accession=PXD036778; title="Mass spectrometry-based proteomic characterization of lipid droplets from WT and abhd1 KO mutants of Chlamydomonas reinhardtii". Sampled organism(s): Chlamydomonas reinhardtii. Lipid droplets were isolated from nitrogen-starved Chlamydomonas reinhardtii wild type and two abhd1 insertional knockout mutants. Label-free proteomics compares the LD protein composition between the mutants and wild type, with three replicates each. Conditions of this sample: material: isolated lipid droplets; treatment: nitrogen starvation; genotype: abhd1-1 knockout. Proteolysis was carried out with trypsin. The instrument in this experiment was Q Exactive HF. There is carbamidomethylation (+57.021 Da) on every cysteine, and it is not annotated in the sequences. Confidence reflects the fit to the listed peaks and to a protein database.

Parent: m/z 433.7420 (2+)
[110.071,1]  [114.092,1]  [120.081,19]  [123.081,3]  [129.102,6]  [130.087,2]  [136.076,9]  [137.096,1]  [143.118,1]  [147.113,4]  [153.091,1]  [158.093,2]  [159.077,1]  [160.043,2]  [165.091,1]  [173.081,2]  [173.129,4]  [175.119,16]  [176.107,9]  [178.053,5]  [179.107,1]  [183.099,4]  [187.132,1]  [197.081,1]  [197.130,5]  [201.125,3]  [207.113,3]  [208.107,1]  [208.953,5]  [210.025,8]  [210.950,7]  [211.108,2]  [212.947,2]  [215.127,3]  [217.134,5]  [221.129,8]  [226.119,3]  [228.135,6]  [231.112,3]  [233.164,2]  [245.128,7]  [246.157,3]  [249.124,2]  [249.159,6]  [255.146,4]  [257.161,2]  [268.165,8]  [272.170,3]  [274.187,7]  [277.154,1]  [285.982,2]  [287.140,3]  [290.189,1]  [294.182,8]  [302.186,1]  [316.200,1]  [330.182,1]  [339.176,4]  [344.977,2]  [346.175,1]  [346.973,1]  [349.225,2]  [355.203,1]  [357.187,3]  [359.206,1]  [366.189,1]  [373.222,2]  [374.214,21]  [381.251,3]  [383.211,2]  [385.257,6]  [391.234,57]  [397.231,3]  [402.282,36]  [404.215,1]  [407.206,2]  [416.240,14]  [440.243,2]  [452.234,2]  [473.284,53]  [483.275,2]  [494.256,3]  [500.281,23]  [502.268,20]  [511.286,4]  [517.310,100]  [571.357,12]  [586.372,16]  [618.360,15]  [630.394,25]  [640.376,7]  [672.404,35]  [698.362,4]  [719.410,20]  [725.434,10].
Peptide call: FTVQPFK - firm, 98%
Modifications: none
Elemental formula: C43H63N9O10
Precursor mass error: -0.4 ppm
Fragment annotation: y1 at 147.113 | y2 at 294.182 | y3 at 391.234 | y5 at 618.360 | y6 at 719.410 | b2 at 249.124 | y1-H2O at 129.102 | y1-NH3 at 130.087 | y2-NH3 at 277.154 | y3-H2O at 373.222 | y4-NH3 at 502.268 | b2-H2O at 231.112 | b3-H2O at 330.182 | a2 at 221.129 | F immonium at 120.081
Probable co-eluting peptide: DKPVALSIVQAR, 3+, precursor 432.93. Ions: y1 at 175.119 | y2 at 246.157 | y3 at 374.214 | y4 at 473.284 | b5 at 511.286 | y5 at 586.372